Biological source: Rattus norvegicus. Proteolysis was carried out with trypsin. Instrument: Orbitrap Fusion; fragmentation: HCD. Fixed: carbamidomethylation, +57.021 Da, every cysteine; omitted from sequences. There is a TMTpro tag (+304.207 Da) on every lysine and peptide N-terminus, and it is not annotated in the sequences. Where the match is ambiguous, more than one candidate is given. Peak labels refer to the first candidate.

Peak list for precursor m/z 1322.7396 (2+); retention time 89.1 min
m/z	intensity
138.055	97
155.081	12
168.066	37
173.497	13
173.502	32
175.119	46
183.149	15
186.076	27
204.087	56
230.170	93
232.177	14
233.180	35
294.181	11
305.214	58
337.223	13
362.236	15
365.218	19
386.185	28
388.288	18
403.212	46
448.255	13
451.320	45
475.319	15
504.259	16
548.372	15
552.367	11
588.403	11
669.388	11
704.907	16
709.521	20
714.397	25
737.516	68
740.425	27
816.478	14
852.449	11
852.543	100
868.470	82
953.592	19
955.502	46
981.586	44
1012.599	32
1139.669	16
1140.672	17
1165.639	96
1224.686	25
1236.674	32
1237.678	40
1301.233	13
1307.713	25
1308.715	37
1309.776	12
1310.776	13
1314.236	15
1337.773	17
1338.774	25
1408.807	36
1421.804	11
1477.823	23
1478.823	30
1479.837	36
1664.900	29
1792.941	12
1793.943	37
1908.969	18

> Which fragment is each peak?
- 175.119: y1
- 403.212: y3
- 504.259: y4
- 714.397: y6
- 868.470: y8
- 955.502: y9
- 1165.639: y11
- 1236.674: y12
- 1307.713: y13
- 1477.823: y15
- 1792.941: y17
- 737.516: b1
- 852.543: b2
- 981.586: b3
- 1224.686: b5
- 1337.773: b6
- 1408.807: b7
- 1479.837: b8
- 386.185: y3-NH3
- 709.521: a1
- 953.592: a3
- 1309.776: a6
- 1314.236: prec-NH3++
- 155.081: internal PG
- 365.218: internal PGPL
- 305.214: intact tag
- 1237.678: y12 13C
- 1308.715: y13 13C
- 1310.776: a6 13C
- 1338.774: b6 13C
- 1478.823: y15 13C

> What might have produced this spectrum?
KDEWGLAAPISPGPLTPMR (0.99)

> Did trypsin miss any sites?
Missed cleavage count: 1; located after K1.

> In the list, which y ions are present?
y1, y3, y4, y6, y8, y9, y11, y12, y13, y15 and y17.

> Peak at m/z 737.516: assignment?
Peak m/z 737.516 -> b1: the first residue (K), charge 1+.

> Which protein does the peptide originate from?
Microtubule-associated protein 2 (Map2, P15146), residues 275 to 293.